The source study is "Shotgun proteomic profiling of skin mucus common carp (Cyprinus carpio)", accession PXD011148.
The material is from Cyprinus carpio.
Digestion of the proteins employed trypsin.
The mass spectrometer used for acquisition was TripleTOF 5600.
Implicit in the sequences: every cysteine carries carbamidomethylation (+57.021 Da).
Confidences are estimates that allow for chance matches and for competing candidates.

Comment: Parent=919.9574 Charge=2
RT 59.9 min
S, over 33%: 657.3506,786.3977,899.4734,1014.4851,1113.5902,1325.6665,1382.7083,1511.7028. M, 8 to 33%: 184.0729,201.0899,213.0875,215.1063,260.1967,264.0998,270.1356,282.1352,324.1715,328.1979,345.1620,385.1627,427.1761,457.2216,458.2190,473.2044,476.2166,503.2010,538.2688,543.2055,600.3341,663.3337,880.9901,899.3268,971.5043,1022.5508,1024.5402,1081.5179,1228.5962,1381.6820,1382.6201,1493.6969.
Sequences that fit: {"VDIEGPDVDIEGPEGGIK": "99%"}
Chemical formula: C79H127N19O31
Theoretical neutral mass: 1837.8945 Da
Precursor mass error: +3.1 ppm
Share of listed intensity explained: 49%
Cleavages seen: 11 of 17
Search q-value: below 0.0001
Measured neutral mass: 1837.900 Da
Order not fixed by the main ion series: V1-D2, V8-D9, P13-G16, I17-K18
Peaks accounted for:
  213.0875 int(PD)
  215.1063 b2
  260.1967 y2
  457.2216 b4
  600.3341 y6
  657.3506 y7
  663.3337 y13++
  786.3977 y8
  899.4734 y9
  1113.5902 y11
  1228.5962 y12
  1325.6665 y13
  1493.6969 y15-H2O
  1511.7028 y15